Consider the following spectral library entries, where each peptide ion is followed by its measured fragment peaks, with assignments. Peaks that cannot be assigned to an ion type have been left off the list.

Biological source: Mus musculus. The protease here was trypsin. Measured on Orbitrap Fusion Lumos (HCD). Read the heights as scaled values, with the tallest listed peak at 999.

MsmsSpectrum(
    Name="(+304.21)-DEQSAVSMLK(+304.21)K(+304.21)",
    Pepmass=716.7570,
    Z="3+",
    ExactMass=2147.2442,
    mz=np.array([305.21, 420.24, 451.32, 498.86, 549.29, 607.89, 677.34, 746.37, 764.38, 835.41, 849.47, 865.02, 883.62, 934.48, 996.70, 1021.52, 1214.79, 1313.85]),
    RelativeIntensity=np.array([460, 401, 999, 120, 212, 210, 177, 112, 143, 345, 203, 168, 286, 305, 98, 215, 253, 150]),
    ann=["intact tag", "b1", "y1", "y3^2", "b2", "y5^2", "b3", "b4-H2O", "b4", "b5", "b10^2", "y10^2", "y2", "b6", "y3", "b7", "y5", "y6"]
)
Estimated probability: 99%

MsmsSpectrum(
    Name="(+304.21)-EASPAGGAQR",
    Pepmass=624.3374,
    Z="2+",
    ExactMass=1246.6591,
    mz=np.array([175.12, 286.15, 305.21, 434.26, 505.29, 564.33, 592.33, 615.33, 639.32, 656.35, 726.35, 743.38, 760.41, 796.41, 814.42, 817.44, 874.46, 945.50]),
    RelativeIntensity=np.array([456, 134, 292, 370, 201, 141, 510, 269, 315, 611, 141, 119, 215, 125, 999, 259, 203, 269]),
    ann=["y1", "y2-NH3", "intact tag", "b1", "b2", "a3", "b3", "parent-H2O^2", "y7-NH3", "y7", "y8-NH3", "y8", "b5", "y9-H2O", "y9", "b6", "b7", "b8"]
)
Estimated probability: 99%

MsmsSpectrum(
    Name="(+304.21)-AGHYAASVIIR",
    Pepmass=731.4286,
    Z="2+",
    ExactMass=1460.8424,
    mz=np.array([175.12, 305.21, 348.26, 376.25, 402.72, 433.27, 438.24, 472.75, 481.76, 522.28, 542.34, 570.33, 722.42, 729.46, 733.39, 804.43, 892.52, 1029.58, 1043.57, 1086.61]),
    RelativeIntensity=np.array([782, 265, 132, 462, 295, 189, 554, 999, 322, 367, 200, 423, 163, 427, 172, 142, 221, 266, 150, 527]),
    ann=["y1", "intact tag", "a1", "b1", "b5^2", "b2", "b6^2", "b7-H2O^2", "b7^2", "b8-H2O^2", "a3", "b3", "parent-H2O^2", "y7", "b4", "b5", "y8", "y9", "b8-H2O", "y10"]
)
Estimated probability: 99%